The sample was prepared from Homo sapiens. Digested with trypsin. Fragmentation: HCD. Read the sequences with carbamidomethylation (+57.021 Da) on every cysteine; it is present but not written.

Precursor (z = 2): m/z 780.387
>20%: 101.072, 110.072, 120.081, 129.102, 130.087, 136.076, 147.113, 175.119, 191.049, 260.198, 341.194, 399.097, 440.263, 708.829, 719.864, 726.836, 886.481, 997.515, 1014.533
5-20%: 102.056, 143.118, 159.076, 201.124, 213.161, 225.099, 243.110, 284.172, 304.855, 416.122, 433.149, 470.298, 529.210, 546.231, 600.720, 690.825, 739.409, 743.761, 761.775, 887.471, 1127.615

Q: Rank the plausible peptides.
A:
  [+43.0058]-M[+15.9949]QNIQFEAVVGHK (99%)

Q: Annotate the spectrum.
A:
- 101.07: imm. Q
- 102.06: imm. E
- 110.07: imm. H
- 120.08: imm. F
- 129.10: y1-H2O
- 130.09: y1-NH3
- 147.11: y1
- 191.05: b1
- 243.11: int QN
- 284.17: y2
- 341.19: y3
- 416.12: b3-NH3
- 433.15: b3
- 440.26: y4
- 529.21: b4-NH3
- 546.23: b4
- 739.41: y7
- 886.48: y8
- 997.52: y9-NH3
- 1014.53: y9
- 1127.62: y10